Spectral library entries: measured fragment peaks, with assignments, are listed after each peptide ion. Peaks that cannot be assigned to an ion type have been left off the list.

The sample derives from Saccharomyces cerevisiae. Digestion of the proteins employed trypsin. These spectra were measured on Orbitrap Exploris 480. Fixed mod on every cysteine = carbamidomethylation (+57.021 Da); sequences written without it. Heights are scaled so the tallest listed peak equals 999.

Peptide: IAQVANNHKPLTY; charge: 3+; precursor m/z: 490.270
[101.072, 260] [immonium Q] [110.072, 303] [immonium H]
[136.076, 434] [immonium Y] [157.133, 999] [a2]
[182.081, 437] [y1] [185.129, 534] [b2]
[283.129, 617] [y2] [299.170, 244] [AQV internal]
[312.191, 205] [PLT internal] [493.269, 327] [y4]
[529.272, 201] [y9 2+] [578.813, 297] [y10 2+]
[634.322, 188] [y11-NH3 2+] [678.356, 286] [y12 2+]
[986.518, 228] [y8] [1057.535, 182] [y9]
Probability: 99%

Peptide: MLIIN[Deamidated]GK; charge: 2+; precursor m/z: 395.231
[104.053, 432] [immonium M] [129.103, 193] [y1-H2O]
[147.113, 77] [y1] [199.181, 145] [LI-CO internal]
[204.135, 501] [y2] [217.137, 999] [a2]
[227.176, 146] [LI internal] [245.132, 206] [b2]
[301.152, 91] [y3-H2O] [319.161, 733] [y3]
[414.233, 98] [y4-H2O] [432.244, 388] [y4]
[545.326, 300] [y5] [658.413, 165] [y6]
Probability: 99%

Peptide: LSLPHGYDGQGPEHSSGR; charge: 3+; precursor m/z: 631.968
[101.072, 88] [immonium Q] [110.072, 665] [immonium H]
[155.082, 54] [GP internal] [173.129, 290] [a2]
[175.119, 60] [y1] [183.114, 83] [b2-H2O]
[195.088, 189] [HG internal] [201.124, 343] [b2]
[207.124, 288] [PH-CO internal] [235.119, 999] [PH internal]
[263.131, 97] [y5-H2O 2+] [272.136, 362] [y5 2+]
[292.140, 90] [PHG internal] [296.197, 300] [b3-H2O]
[319.173, 158] [y3] [385.184, 140] [y7 2+]
[406.204, 832] [y4] [413.694, 388] [y8 2+]
[469.208, 94] [y9-NH3 2+] [473.180, 166] [HGYD internal]
[497.726, 79] [y10-NH3 2+] [506.230, 351] [y10 2+]
[527.567, 349] [y15 3+] [543.264, 722] [y5]
[563.747, 110] [y11 2+] [645.280, 97] [y12 2+]
[654.299, 136] [y6-H2O] [665.284, 126] [y13-NH3 2+]
[672.306, 231] [y6] [673.789, 739] [y13 2+]
[733.320, 143] [y14-H2O 2+] [742.317, 775] [y14 2+]
[769.362, 367] [y7] [781.841, 89] [y15-H2O 2+]
[782.347, 112] [y15-H2O 2+ 13C] [790.849, 403] [y15 2+]
[826.378, 750] [y8] [1011.462, 320] [y10]
[1125.544, 91] [b11] [1289.552, 109] [y12]
[1346.585, 352] [y13]
Probability: 99%